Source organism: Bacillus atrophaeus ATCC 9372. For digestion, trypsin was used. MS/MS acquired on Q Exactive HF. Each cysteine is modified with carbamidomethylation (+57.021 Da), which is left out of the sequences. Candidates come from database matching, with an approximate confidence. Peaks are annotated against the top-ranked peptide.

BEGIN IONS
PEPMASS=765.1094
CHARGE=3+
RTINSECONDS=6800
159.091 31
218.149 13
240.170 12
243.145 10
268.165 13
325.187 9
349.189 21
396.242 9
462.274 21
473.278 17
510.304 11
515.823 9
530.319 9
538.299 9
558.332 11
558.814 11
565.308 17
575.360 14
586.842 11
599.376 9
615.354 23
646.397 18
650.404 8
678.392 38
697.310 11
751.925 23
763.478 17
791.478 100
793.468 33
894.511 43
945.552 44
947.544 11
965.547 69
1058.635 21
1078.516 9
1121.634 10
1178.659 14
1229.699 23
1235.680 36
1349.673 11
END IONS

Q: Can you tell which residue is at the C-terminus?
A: Lysine [K].

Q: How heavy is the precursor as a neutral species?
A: It comes to 2292.306 Da, via (m/z − 1.00728) × 3.

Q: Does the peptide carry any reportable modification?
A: No modification to report.

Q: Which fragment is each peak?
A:
218.15	y2 +AK
349.19	y3 +M
462.27	y4 +L
575.36	y5 +L
646.40	y6 +A
793.47	y7 +F
894.51	y8 +T
965.55	y9 +A
1121.63	y11 +GV
1178.66	y12 +G
1235.68	y13 +G
751.93	y16^2 +PGI
565.31	b5
678.39	b6 +I
791.48	b7 +I
396.24	b7^2
945.55	b9 +PG
473.28	b9^2
1058.64	b10 +I
558.33	b11^2 +G
586.84	b12^2 +G
1229.70	b13 +G
615.35	b13^2
947.54	y9-18
763.48	a7
268.17	internal IPG
325.19	internal PGIG

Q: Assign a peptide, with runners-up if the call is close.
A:
#1 KGEHIIIPGIGGGVATFALLMAK (prob. 0.99)

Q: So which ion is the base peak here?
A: m/z 791.478 represents b7, namely the first 7 residues (KGEHIII), charge 1+.

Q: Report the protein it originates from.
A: Oxidoreductase (BATR1942_07305, A0ABN3Z8R7), residues 157 to 179.